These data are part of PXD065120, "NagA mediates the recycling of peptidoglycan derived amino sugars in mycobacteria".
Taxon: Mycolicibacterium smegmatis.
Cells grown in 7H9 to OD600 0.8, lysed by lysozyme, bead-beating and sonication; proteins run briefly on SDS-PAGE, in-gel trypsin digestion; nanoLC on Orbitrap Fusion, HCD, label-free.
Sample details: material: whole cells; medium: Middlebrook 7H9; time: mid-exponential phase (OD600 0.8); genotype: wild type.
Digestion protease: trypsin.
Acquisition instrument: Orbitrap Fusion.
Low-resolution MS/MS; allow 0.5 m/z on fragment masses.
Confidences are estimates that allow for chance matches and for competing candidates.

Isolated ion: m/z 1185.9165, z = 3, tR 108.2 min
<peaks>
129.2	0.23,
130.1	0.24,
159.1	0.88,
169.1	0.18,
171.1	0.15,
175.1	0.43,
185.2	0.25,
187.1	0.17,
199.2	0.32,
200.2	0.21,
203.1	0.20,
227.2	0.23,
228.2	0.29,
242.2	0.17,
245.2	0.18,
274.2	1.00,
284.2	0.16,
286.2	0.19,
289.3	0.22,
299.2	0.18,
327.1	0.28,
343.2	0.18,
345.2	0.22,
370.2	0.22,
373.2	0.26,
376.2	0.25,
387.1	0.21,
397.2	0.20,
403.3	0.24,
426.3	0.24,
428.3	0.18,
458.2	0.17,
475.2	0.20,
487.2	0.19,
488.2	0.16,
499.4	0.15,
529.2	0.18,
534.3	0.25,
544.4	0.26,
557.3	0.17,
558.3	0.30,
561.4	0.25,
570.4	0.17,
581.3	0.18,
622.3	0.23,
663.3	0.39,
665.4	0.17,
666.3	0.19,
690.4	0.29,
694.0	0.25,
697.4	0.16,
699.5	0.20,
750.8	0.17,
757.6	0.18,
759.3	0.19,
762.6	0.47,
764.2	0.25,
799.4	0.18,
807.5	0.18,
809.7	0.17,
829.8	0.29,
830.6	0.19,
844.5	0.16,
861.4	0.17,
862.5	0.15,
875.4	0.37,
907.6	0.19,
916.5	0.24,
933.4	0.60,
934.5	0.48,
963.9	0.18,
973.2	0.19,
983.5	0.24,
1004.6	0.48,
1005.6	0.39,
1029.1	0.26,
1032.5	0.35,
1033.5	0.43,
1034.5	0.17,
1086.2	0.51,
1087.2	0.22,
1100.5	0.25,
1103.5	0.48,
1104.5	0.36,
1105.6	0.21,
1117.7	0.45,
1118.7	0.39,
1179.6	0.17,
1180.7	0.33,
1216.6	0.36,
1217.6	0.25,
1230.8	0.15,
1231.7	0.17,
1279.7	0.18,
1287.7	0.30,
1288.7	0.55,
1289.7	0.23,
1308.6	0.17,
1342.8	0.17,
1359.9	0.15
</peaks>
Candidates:
- LLTDDPGRDPVYAEDWVNLVALAVNEENASGGR (confident)
Elemental formula: C154H239N43O54 | Calculated monoisotopic mass: 3554.7278 Da | Explained intensity: 27%
Explained peaks: 159.1 = imm(W); 175.1 = y1; 199.2 = a2; 227.2 = b2; 289.3 = y3; 376.2 = y4; 558.3 = b5; 561.4 = y6; 690.4 = y7; 694.0 = y14^2; 807.5 = y16^2; 933.4 = y9; 983.5 = b9; 1029.1 = b18^2; 1032.5 = y10; 1103.5 = y11; 1104.5 = y11 isotope; 1179.6 = b11; 1216.6 = y12; 1217.6 = y12 isotope; 1287.7 = y13; 1342.8 = b12